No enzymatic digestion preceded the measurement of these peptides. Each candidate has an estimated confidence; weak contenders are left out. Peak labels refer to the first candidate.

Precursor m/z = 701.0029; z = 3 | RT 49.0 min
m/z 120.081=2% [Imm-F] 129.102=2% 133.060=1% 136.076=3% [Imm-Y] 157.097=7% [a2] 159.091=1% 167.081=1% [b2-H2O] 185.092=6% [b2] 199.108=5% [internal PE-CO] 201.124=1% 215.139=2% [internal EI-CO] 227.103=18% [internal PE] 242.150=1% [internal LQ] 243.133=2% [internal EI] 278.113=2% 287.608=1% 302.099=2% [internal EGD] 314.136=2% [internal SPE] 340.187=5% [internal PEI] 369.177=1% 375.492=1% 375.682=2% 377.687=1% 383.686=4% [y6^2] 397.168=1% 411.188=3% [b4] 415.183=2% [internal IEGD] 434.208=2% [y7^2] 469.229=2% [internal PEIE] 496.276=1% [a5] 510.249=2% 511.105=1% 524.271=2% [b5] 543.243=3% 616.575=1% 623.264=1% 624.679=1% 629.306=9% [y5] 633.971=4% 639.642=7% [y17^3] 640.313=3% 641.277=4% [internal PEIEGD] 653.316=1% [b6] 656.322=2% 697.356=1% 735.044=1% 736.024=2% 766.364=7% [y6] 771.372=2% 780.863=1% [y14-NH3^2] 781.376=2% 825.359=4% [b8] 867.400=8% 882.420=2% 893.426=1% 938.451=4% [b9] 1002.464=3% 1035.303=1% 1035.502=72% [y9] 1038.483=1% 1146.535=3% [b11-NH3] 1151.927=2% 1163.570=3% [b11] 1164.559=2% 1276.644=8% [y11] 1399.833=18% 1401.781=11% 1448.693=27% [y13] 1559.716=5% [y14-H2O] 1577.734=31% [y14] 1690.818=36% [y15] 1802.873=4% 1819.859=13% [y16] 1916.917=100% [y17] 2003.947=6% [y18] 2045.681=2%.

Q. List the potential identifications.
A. PSPEIEGDLQPATHGSRFY
Match confidence: firm